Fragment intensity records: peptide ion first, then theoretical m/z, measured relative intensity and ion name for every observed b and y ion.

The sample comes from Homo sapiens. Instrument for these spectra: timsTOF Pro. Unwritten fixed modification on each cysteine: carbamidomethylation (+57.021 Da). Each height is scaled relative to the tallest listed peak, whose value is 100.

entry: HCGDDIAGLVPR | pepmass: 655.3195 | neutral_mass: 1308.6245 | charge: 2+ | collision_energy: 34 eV
"n","Mass","intensity","label"
"1","272.172","51.0","y2"
"2","298.097","66.3","b2"
"3","371.240","73.5","y3"
"4","470.145","45.9","b4"
"5","541.346","63.3","y5"
"6","585.172","30.6","b5"
"7","612.383","60.2","y6"
"8","698.256","100.0","b6"
"9","725.467","44.9","y7"
"10","769.293","41.8","b7"
"11","826.315","66.3","b8"
"12","840.494","72.5","y8"
"13","939.399","23.5","b9"
"14","955.521","46.9","y9"
"15","1012.542","51.0","y10"
"16","1038.467","46.9","b10"
"17","1172.573","73.5","y11"

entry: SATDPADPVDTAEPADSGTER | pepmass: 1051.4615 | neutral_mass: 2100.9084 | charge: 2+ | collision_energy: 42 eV
"n","Mass","intensity","label"
"1","375.151","100.0","b4"
"2","462.231","27.8","y4"
"3","543.241","79.2","b6"
"4","549.263","59.7","y5"
"5","658.268","90.3","b7"
"6","664.290","73.6","y6"
"7","735.327","76.4","y7"
"8","832.380","29.2","y8"
"9","854.389","23.6","b9"
"10","961.422","61.1","y9"
"11","1070.464","33.3","b11"
"12","1133.507","58.3","y11"
"13","1141.501","62.5","b12"
"14","1248.534","66.7","y12"
"15","1270.543","69.4","b13"
"16","1444.655","33.3","y14"
"17","1559.682","65.3","y15"

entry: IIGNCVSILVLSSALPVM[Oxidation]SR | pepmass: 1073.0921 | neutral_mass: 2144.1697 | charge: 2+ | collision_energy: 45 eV
"n","Mass","intensity","label"
"1","409.186","54.4","y3"
"2","558.270","42.6","b5"
"3","605.308","94.0","y5"
"4","657.339","50.5","b6"
"5","718.392","51.5","y6"
"6","744.371","48.5","b7"
"7","789.429","10.9","y7"
"8","857.455","23.8","b8"
"9","876.461","21.8","y8"
"10","963.493","100.0","y9"
"11","970.539","42.6","b9"
"12","1076.577","51.5","y10"
"13","1175.645","10.9","y11"
"14","1182.692","27.7","b11"
"15","1427.793","32.7","b14"

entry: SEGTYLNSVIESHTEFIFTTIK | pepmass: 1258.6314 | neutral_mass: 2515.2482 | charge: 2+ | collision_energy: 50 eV
"n","Mass","intensity","label"
"1","462.292","52.3","y4"
"2","538.214","26.7","b5"
"3","609.361","53.5","y5"
"4","651.298","100.0","b6"
"5","722.445","11.6","y6"
"6","852.373","66.3","b8"
"7","869.513","52.3","y7"
"8","1064.526","11.6","b10"
"9","1099.603","26.7","y9"
"10","1236.662","88.4","y10"
"11","1323.694","12.8","y11"

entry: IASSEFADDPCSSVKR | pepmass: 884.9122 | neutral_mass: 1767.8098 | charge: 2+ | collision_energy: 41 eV
"n","Mass","intensity","label"
"1","303.214","30.3","y2"
"2","359.193","100.0","b4"
"3","402.282","36.8","y3"
"4","488.235","48.7","b5"
"5","706.341","93.4","b7"
"6","833.430","55.3","y7"
"7","936.395","15.8","b9"
"8","948.457","13.2","y8"
"9","1063.484","42.1","y9"
"10","1134.521","15.8","y10"

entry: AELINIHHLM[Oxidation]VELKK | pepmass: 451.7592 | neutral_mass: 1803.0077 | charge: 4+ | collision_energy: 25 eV
"n","Mass","intensity","label"
"1","201.087","18.6","b2"
"2","275.208","24.7","y2"
"3","314.171","28.3","b3"
"4","388.292","33.5","y3"
"5","517.334","20.1","y4"
"6","575.824","35.1","y9²⁺"
"7","616.403","11.9","y5"
"8","632.366","31.4","y10²⁺"
"9","689.387","100.0","y11²⁺"
"10","745.929","42.8","y12²⁺"
"11","763.438","24.7","y6"
"12","876.522","5.2","y7"
"13","1013.581","12.9","y8"

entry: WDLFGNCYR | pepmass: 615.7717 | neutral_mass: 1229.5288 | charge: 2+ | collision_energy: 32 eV
"n","Mass","intensity","label"
"1","302.114","37.2","b2"
"2","338.182","9.2","y2"
"3","415.198","21.6","b3"
"4","498.213","12.4","y3"
"5","562.266","10.4","b4"
"6","612.256","23.3","y4"
"7","669.277","100.0","y5"
"8","816.346","32.0","y6"
"9","929.430","20.6","y7"
"10","1044.457","24.8","y8"

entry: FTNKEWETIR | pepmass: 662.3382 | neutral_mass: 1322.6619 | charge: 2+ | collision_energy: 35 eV
"n","Mass","intensity","label"
"1","249.123","44.6","b2"
"2","363.166","80.2","b3"
"3","389.251","56.4","y3"
"4","518.293","40.6","y4"
"5","620.304","26.7","b5"
"6","704.373","100.0","y5"
"7","806.383","61.4","b6"
"8","833.415","41.6","y6"
"9","935.426","46.5","b7"
"10","961.510","9.9","y7"
"11","1075.553","11.9","y8"
"12","1149.557","25.7","b9"

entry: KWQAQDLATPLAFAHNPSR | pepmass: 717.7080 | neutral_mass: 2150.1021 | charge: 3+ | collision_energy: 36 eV
"n","Mass","intensity","label"
"1","315.182","53.7","b2"
"2","341.175","100.0","y6²⁺"
"3","359.204","91.7","y3"
"4","450.228","55.6","y8²⁺"
"5","471.246","98.1","b8²⁺"
"6","473.247","46.3","y4"
"7","521.769","75.0","b9²⁺"
"8","555.296","58.3","y10²⁺"
"9","570.296","71.3","b10²⁺"
"10","605.820","56.5","y11²⁺"
"11","610.306","22.2","y5"
"12","626.838","53.7","b11²⁺"
"13","641.339","23.1","y12²⁺"
"14","642.336","31.5","b5"
"15","681.343","9.3","y6"
"16","757.363","41.7","b6"
"17","819.423","40.7","y15²⁺"
"18","828.411","53.7","y7"
"19","870.447","20.4","b7"
"20","899.448","23.1","y8"
"21","941.484","50.0","b8"
"22","1012.532","59.3","y9"
"23","1042.532","43.5","b9"
"24","1109.585","23.1","y10"
"25","1210.633","38.0","y11"
"26","1252.668","23.1","b11"

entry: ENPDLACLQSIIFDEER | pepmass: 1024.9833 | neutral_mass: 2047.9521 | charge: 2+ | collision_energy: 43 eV
"n","Mass","intensity","label"
"1","244.093","100.0","b2"
"2","304.162","48.9","y2"
"3","456.173","66.7","b4"
"4","548.231","34.4","y4"
"5","569.257","63.3","b5"
"6","640.294","24.4","b6"
"7","695.299","68.9","y5"
"8","800.324","58.9","b7"
"9","808.384","57.8","y6"
"10","913.408","48.9","b8"
"11","1008.500","43.3","y8"
"12","1041.467","25.6","b9"
"13","1136.558","55.6","y9"
"14","1249.642","14.4","y10"
"15","1409.673","42.2","y11"
"16","1480.710","48.9","y12"

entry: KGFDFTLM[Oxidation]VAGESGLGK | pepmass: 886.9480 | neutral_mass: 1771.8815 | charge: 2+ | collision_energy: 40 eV
"n","Mass","intensity","label"
"1","374.240","64.0","y4"
"2","448.219","89.4","b4"
"3","461.272","77.3","y5"
"4","595.287","36.0","b5"
"5","647.336","70.7","y7"
"6","696.335","13.3","b6"
"7","809.419","14.7","b7"
"8","817.441","100.0","y9"
"9","1055.523","70.7","b9"
"10","1077.561","30.7","y11"
"11","1325.677","40.0","y13"
"12","1569.762","33.3","b15"

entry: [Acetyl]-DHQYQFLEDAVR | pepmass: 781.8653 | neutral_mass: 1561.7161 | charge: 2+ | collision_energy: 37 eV
"n","Mass","intensity","label"
"1","295.104","100.0","b2"
"2","345.224","75.9","y3"
"3","423.162","69.9","b3"
"4","460.251","69.9","y4"
"5","586.226","57.8","b4"
"6","589.294","31.3","y5"
"7","702.378","69.9","y6"
"8","714.284","44.6","b5"
"9","849.446","60.3","y7"
"10","861.353","59.0","b6"
"11","977.505","43.4","y8"
"12","1103.479","42.2","b8"
"13","1140.568","33.7","y9"
"14","1268.627","31.3","y10"

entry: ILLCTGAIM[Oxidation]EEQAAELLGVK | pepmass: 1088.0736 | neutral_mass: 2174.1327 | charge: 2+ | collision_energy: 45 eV
"n","Mass","intensity","label"
"1","416.287","83.3","y4"
"2","500.290","72.2","b4"
"3","658.359","94.4","b6"
"4","658.413","96.3","y6"
"5","729.396","90.7","b7"
"6","800.488","100.0","y8"
"7","842.480","87.1","b8"
"8","1057.589","20.4","y10"
"9","1247.601","20.4","b11"
"10","1517.788","50.0","y14"

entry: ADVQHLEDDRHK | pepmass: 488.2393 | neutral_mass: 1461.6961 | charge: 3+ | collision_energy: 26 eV
"n","Mass","intensity","label"
"1","278.154","38.9","y4²⁺"
"2","284.172","43.1","y2"
"3","440.273","42.5","y3"
"4","456.730","37.7","y7²⁺"
"5","525.260","38.9","y8²⁺"
"6","551.257","31.1","b5"
"7","555.300","17.4","y4"
"8","589.289","94.0","y9²⁺"
"9","590.273","49.1","b10²⁺"
"10","638.823","37.1","y10²⁺"
"11","658.803","44.3","b11²⁺"
"12","664.341","31.7","b6"
"13","670.327","41.9","y5"
"14","696.337","100.0","y11²⁺"
"15","793.384","44.3","b7"
"16","799.369","28.7","y6"
"17","912.453","52.1","y7"
"18","1049.512","13.8","y8"
"19","1177.571","6.6","y9"